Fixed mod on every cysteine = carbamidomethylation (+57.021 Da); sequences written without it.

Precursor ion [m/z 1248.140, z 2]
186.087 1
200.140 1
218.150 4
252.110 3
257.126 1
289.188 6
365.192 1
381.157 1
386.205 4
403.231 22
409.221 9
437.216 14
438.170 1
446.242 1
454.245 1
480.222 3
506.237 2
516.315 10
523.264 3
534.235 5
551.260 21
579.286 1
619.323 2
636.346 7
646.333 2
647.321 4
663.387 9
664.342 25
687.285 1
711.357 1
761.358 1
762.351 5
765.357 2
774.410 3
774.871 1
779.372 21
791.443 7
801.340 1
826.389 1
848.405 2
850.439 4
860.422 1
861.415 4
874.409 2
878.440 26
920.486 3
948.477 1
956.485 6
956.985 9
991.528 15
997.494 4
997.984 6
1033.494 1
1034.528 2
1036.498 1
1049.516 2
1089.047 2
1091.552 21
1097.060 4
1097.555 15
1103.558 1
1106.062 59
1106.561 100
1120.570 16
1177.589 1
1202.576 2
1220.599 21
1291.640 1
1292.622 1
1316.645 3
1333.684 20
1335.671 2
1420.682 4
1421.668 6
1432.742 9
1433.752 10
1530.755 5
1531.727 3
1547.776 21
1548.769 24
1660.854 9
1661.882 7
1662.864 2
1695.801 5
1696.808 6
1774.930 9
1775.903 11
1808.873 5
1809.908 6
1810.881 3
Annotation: none made
Best candidate: no confident match
Neutral mass: 2494.265 Da

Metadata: The sample was sourced from Homo sapiens. The mass spectrometer used for acquisition was Q Exactive.